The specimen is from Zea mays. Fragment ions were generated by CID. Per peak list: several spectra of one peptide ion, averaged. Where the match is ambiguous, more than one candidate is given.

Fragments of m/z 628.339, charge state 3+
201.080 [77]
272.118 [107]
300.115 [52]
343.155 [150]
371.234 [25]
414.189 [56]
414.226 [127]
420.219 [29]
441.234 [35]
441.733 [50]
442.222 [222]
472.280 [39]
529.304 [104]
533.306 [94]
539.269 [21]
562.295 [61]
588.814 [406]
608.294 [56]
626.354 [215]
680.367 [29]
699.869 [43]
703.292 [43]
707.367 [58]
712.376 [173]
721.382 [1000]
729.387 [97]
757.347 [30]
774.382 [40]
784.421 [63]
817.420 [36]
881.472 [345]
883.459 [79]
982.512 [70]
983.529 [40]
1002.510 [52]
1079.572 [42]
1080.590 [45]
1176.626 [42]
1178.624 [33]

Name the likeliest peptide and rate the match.
AEAAVPPAPPTPASPGTVPR - 99%

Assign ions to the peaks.
371.234 y_3
472.280 y_4
529.304 y_5
626.354 y_6
784.421 y_8
881.472 y_9
441.234 y_9^2
982.512 y_10
1079.572 y_11
1176.626 y_12
588.814 y_12^2
721.382 y_15^2
201.080 b_2
272.118 b_3
343.155 b_4
442.222 b_5
539.269 b_6
707.367 b_8
1002.510 b_11
712.376 y_15-H2O^2
883.459 b_10-H2O
414.226 a_5
983.529 y_10 M+1
1080.590 y_11 M+1